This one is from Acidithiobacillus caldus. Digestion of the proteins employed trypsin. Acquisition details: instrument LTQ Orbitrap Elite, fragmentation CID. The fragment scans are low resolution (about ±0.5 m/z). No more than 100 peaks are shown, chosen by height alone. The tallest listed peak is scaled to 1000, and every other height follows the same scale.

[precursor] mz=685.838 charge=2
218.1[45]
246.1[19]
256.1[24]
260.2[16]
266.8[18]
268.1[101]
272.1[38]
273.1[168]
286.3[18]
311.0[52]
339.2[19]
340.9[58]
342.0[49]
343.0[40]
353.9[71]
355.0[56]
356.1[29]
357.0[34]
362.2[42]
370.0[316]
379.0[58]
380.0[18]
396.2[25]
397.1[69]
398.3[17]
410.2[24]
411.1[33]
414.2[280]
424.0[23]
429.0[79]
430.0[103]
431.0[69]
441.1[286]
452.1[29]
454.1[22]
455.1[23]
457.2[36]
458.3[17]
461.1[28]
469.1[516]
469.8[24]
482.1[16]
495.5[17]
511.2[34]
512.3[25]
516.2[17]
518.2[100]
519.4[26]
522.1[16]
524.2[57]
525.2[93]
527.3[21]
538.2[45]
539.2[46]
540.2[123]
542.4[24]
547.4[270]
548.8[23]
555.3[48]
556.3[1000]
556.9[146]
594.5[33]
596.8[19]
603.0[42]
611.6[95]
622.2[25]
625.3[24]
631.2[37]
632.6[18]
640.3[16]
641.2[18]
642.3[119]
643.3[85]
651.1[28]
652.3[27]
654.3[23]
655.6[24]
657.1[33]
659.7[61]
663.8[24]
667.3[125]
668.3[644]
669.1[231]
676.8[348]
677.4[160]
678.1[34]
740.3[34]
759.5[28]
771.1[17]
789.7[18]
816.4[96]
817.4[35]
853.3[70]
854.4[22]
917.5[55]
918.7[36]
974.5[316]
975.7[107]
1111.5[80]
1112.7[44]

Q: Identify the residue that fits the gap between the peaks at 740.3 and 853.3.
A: The gap is 113.0, which matches leucine or isoleucine (L/I), residue mass 113.1.

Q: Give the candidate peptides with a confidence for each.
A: MQHGTGQLGNTAR
Reliability: firm, 99%
Also possible: n/a

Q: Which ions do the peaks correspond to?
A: 379.0 -> b3-H2O | 397.1 -> b3 | 398.3 -> b3 iso1 | 454.1 -> b4 | 461.1 -> y4 | 518.2 -> y5 | 519.4 -> y5 iso1 | 538.2 -> b5-NH3 | 547.4 -> y11-H2O 2+ | 555.3 -> b5 | 556.3 -> y11 2+ | 631.2 -> y6 | 676.8 -> p-H2O 2+ | 740.3 -> b7 | 759.5 -> y7 | 816.4 -> y8 | 817.4 -> y8 iso1 | 853.3 -> b8 | 854.4 -> b8 iso1 | 917.5 -> y9 | 918.7 -> y9 iso1 | 974.5 -> y10 | 975.7 -> y10 iso1 | 1111.5 -> y11 | 1112.7 -> y11 iso1

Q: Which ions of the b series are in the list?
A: b3, b4, b5, b7 and b8.

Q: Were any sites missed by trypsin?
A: None.

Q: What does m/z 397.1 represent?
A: The peak at m/z 397.1 is the ion b3, which here means the first 3 residues (MQH), charge 1+.

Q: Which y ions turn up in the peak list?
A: y4, y5, y6, y7, y8, y9, y10 and y11.